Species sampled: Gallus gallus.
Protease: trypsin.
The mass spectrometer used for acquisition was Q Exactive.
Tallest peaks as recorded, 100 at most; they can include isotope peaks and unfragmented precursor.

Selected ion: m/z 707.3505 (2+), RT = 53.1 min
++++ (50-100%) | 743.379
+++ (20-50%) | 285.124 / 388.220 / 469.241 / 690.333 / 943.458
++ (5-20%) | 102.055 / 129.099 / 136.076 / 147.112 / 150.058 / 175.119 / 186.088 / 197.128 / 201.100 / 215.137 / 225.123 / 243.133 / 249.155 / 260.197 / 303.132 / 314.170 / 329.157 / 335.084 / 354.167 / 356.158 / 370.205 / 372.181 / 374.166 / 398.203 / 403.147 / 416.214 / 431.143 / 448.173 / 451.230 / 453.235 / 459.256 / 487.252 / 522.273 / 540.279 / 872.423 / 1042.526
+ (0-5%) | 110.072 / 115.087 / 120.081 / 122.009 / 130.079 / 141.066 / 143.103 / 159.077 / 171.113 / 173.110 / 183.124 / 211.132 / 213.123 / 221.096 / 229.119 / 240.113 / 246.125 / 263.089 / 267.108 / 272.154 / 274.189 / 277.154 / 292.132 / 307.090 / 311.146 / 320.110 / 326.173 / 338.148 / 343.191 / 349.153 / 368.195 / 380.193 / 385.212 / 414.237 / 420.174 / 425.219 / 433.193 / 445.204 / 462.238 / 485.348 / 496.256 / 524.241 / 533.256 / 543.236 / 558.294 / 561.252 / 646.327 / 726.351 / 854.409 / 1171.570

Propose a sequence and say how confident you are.
ELEVAEPGGGSGGVR (confidence 99%)

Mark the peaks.
  102.055 a1+
  175.119 y1+
  215.137 a2+
  225.123 b2-H2O+
  243.133 b2+
  274.189 y2+
  354.167 b3-H2O+
  356.158 PGGGS internal
  372.181 b3+
  453.235 b4-H2O+
  646.327 y8+
  726.351 y9-NH3+
  743.379 y9+
  854.409 y10-H2O+
  872.423 y10+
  943.458 y11+
  1042.526 y12+
  1171.570 y13+

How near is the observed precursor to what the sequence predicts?
The expected m/z is 707.3521, making the error -2.2 ppm.